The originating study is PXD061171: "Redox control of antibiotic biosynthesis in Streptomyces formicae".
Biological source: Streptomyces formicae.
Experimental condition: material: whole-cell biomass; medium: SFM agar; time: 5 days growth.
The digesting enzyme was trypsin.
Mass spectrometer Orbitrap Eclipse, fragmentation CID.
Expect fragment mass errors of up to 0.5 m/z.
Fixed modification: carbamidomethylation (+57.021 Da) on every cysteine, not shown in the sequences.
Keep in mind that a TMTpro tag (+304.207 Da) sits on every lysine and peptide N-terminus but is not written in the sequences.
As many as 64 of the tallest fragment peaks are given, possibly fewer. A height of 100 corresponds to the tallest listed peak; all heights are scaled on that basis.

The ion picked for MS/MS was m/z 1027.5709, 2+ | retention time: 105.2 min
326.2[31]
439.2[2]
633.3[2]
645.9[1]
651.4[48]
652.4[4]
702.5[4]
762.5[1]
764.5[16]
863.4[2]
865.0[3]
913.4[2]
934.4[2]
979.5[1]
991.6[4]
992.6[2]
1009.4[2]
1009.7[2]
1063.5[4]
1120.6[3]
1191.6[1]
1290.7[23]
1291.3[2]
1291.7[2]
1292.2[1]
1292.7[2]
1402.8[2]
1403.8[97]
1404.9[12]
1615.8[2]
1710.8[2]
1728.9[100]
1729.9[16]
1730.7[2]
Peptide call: EGSALTAEGGLLPDLPPL
Estimated probability: 99%
Alternative assignments: nothing close
Chemical formula: C86[13C]7H153N19[15N]2O30
Monoisotopic mass: 2053.1268 Da
Precursor mass error: +0.2 ppm
Intensity explained: 92%
Precursor neutral mass: 2053.127 Da
Order taken from the database: E1-L5, T6-A7, G9-L11, P13-D14, P16-L18
Peaks accounted for:
ion	m/z
y3	326.2
y4	439.2
y6-H2O	633.3
y6	651.4
y6 13C	652.4
b5	762.5
y7	764.5
b7	934.4
y10	991.6
y10 13C	992.6
b8	1063.5
b11	1290.7
y13	1292.7
b12	1403.8
b12 13C	1404.9
b14	1615.8
b15	1728.9
b15 13C	1729.9